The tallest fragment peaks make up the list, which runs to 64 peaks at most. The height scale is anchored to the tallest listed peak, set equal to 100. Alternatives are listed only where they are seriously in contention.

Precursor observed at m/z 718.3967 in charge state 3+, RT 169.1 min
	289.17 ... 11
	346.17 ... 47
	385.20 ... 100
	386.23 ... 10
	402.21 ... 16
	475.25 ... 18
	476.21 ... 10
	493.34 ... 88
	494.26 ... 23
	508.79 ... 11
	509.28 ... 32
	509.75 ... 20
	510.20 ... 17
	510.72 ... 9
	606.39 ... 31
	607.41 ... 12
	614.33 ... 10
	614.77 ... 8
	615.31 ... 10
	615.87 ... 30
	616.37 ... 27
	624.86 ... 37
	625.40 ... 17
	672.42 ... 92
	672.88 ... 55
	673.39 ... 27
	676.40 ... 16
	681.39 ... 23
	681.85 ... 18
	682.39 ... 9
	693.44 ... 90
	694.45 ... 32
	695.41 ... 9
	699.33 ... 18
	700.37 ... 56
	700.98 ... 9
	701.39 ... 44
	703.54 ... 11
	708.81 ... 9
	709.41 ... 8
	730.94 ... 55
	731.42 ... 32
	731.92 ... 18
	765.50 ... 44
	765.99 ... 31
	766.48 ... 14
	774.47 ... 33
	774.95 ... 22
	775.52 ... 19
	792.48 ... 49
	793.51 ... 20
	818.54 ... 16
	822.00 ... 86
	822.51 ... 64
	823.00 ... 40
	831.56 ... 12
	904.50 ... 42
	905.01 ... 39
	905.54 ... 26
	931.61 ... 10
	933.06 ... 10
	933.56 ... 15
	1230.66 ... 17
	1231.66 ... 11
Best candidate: [+304.2054]-ATDLLLDDSLVSLFGNR [0.99]
Modifications: an iTRAQ 8-plex tag on the N-terminus
Formula: C88[13C]7H157N24[15N]O31
Precursor error: +0.0 ppm
Matched intensity: 51%
From protein: Peroxiredoxin-5, mitochondrial (Prdx5, P99029)
Residues: 156-172
Precursor neutral mass: 2152.168 Da
Order taken from the database: A1-L5, D7-S9, N16-R17
Interpreted peaks: 289.17 y2, 346.17 y3, 475.25 y4-H2O, 493.34 y4, 494.26 y4 isotope, 606.39 y5, 607.41 y5 isotope, 615.87 b9-H2O++, 624.86 b9++, 672.42 b10-H2O++, 676.40 y6-NH3, 681.39 b10++, 693.44 y6, 694.45 y6 isotope, 730.94 b11++, 765.50 b12-H2O++, 774.47 b12++, 792.48 y7, 793.51 y7 isotope, 818.54 b5, 822.00 b13-H2O++, 904.50 b14++, 931.61 b6, 933.06 b15++, 1230.66 b9-H2O, 1231.66 b9-H2O isotope

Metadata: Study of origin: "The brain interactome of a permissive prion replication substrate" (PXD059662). Sample from Mus musculus. The sample: material: brain; treatment: in vivo formaldehyde crosslinking (transcardiac perfusion); extract: anti-PrP immunoprecipitation eluate (HuM-D18 Fab), tryptic peptides. The sample was digested using trypsin. Fragmentation: CID; instrument: Orbitrap Fusion. Low-resolution MS/MS; allow 0.5 m/z on fragment masses.